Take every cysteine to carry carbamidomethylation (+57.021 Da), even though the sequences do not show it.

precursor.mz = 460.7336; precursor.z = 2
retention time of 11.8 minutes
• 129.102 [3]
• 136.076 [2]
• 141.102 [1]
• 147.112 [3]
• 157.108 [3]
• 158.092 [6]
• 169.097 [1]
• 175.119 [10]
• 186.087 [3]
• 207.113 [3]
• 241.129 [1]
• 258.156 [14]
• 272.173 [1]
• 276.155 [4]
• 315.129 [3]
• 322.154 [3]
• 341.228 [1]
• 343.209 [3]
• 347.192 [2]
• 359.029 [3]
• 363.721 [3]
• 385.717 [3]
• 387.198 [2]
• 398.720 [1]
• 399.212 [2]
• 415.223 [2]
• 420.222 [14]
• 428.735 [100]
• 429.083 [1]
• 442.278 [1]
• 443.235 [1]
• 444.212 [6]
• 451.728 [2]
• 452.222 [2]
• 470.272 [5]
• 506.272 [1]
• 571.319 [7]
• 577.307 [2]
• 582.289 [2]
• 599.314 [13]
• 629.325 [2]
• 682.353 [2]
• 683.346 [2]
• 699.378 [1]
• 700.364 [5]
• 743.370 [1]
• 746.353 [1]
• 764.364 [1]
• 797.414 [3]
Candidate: RALEEM[+15.9949]R, firm, 99%
Chemical formula: C36H65N13O13S
Calculated monoisotopic mass: 919.4546 Da
Explained intensity: 70%
Species: Legionella pneumophila
Annotation: 157.108 y1-H2O | 158.092 y1-NH3 | 175.119 y1 | 258.156 y2-CH4SO | 322.154 y2 | 341.228 b3 | 387.198 y3-CH4SO | 428.735 precursor-CH4SO++ | 442.278 a4 | 451.728 precursor-H2O++ | 452.222 precursor-NH3++ | 470.272 b4 | 571.319 a5 | 582.289 b5-NH3 | 599.314 b5 | 629.325 y5-CH4SO | 682.353 b6-CH4SO | 700.364 y6-CH4SO | 746.353 b6 | 764.364 y6

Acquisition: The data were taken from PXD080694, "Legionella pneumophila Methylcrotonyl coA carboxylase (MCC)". The study's record names Legionella pneumophila subsp. pneumophila and Legionella pneumophila subsp. pneumophila str. Philadelphia 1. Conditions of this sample: strain: Philadelphia 1 (ATCC 33152); extract: StrepXT affinity purification, SDS-PAGE gel band. Protein digestion was performed with trypsin. Mass spectrometer used: Orbitrap Exploris 240.